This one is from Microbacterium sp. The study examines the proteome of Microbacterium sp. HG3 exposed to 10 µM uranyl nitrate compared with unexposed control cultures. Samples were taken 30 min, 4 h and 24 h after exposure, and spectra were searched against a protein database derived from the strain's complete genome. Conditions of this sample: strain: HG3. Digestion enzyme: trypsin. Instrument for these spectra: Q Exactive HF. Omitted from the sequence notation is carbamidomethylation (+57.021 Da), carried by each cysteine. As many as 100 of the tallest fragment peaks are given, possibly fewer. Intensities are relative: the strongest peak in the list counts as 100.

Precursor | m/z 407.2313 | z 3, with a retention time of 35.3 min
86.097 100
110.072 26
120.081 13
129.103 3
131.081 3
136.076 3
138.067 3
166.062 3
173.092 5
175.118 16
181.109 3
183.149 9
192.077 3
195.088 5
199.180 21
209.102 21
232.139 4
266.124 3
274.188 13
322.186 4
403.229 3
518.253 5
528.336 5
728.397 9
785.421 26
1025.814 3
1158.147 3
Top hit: LLAHGPLDEVR
Conf.: secure
PTMs: none | Formula: C54H90N16O16 | Monoisotopic mass: 1218.6721 Da | Precursor mass error: -0.0 ppm | Bonds covered: 6 of 10 | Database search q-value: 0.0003 | Precursor neutral mass: 1218.672 Da | Order not shown by the fragments: L1-H4, P6-L7
Ions assigned:
* 175.118 = y1
* 274.188 = y2
* 403.229 = y3
* 518.253 = y4
* 728.397 = y6
* 785.421 = y7
* 199.180 = a2
* 181.109 = internal AH-CO
* 195.088 = internal HG
* 209.102 = internal AH
* 266.124 = internal AHG
* 322.186 = internal LAH
* 86.097 = imm. L/I
* 110.072 = imm. H